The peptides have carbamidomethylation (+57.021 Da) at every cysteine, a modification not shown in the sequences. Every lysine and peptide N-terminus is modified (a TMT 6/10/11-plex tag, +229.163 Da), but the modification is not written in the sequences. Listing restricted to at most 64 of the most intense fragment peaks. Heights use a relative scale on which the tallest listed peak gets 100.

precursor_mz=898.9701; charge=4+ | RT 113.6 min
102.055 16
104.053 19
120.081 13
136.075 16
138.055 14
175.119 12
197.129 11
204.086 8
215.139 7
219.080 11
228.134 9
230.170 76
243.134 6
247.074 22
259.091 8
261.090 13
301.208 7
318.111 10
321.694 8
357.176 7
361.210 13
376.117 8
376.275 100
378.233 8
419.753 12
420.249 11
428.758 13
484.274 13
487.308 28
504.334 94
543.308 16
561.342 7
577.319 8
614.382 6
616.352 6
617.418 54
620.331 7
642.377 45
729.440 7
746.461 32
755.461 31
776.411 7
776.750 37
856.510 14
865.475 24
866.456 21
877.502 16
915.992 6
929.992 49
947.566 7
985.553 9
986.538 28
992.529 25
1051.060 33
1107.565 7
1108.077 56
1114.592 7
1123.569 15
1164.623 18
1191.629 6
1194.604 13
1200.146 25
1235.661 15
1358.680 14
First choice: AGQGVLTEEEEKELENLAAMDMELQK, 99%
Precursor mass error: -3.0 ppm
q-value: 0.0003
Peak assignments: Imm-E = 102.055, Imm-M = 104.053, internal LT-H2O = 197.129, internal LT = 215.139, internal MD-CO = 219.080, internal NL = 228.134, intact tag = 230.170, internal EL = 243.134, internal MD = 247.074, internal EE = 259.091, internal ME = 261.090, b1 = 301.208, internal AMD = 318.111, internal LEN = 357.176, internal DME = 376.117, y1 = 376.275, y2-NH3 = 487.308, y2 = 504.334, b4 = 543.308, a5 = 614.382, internal EEK = 616.352, y3 = 617.418, b5 = 642.377, y4-NH3 = 729.440, y4 = 746.461, b6 = 755.461, b7 = 856.510, b12++ = 865.475, y5 = 877.502, b13++ = 929.992, b8 = 985.553, b14++ = 986.538, y6 = 992.529, b15++ = 1051.060, b16++ = 1108.077, b9 = 1114.592, y7 = 1123.569, b17++ = 1164.623, b18-NH3++ = 1191.629, y8 = 1194.604, b18++ = 1200.146, b19++ = 1235.661, b21++ = 1358.680

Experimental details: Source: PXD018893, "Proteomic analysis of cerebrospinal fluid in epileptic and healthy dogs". The specimen is from Canis lupus familiaris. Experimental condition: material: cerebrospinal fluid. The proteins were cleaved with trypsin. Instrument for these spectra: Q Exactive Plus.